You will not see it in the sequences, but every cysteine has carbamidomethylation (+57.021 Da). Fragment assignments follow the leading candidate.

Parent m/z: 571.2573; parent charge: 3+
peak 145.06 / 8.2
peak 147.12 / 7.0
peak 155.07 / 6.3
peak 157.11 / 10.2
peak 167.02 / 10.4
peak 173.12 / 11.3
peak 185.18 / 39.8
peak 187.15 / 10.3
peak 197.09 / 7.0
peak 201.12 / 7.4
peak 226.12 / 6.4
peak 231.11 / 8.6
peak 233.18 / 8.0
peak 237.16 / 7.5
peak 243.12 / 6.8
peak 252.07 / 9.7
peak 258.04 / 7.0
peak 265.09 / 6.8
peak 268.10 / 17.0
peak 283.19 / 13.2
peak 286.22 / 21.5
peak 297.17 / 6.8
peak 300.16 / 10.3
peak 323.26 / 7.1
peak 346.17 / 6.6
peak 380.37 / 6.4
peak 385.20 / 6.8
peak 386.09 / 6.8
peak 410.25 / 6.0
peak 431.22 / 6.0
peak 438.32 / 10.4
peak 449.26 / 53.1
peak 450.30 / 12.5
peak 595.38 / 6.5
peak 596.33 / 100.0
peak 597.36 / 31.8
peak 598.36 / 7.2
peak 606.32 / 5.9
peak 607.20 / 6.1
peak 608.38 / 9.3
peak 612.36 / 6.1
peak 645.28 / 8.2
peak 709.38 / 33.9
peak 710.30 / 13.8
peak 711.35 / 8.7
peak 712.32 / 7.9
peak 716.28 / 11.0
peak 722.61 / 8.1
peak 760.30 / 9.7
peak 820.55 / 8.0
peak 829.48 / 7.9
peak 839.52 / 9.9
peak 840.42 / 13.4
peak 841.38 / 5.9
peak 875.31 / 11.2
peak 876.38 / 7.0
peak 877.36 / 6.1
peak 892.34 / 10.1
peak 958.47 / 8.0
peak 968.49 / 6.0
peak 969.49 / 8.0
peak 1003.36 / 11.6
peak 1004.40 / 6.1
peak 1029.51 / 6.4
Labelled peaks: y1 = 185.18; y2 = 286.22; y3 = 449.26; y4 = 596.33; y5 = 709.38; b2 = 300.16; b5 = 645.28; b5++ = 323.26; b6 = 760.30; b7 = 875.31; b7++ = 438.32; b8 = 1003.36; y2-H2O = 268.10; y3-H2O = 431.22; y6-H2O++ = 410.25; b2-NH3 = 283.19; y3 13C = 450.30; y4 13C = 597.36; y5 13C = 710.30; b7 13C = 876.38; b8 13C = 1004.40
ID: YK[Label:13C(6)15N(2)]DDDDDQLFYTR[Label:13C(6)15N(4)] (confidence 99%)
PTMs: a heavy SILAC label on K2 and a heavy SILAC label on R13
Molecular formula: C62[13C]12H104N12[15N]6O28
Source protein: Multifunctional procollagen lysine hydroxylase and glycosyltransferase LH3 (PLOD3, O60568)
Organism: Homo sapiens
Neutral mass: 1710.750 Da

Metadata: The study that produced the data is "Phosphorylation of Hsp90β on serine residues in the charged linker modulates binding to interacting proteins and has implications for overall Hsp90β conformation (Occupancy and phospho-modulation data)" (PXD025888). The sample originates from Homo sapiens. Analysis was carried out on Orbitrap Fusion. Expect fragment mass errors of up to 0.5 m/z.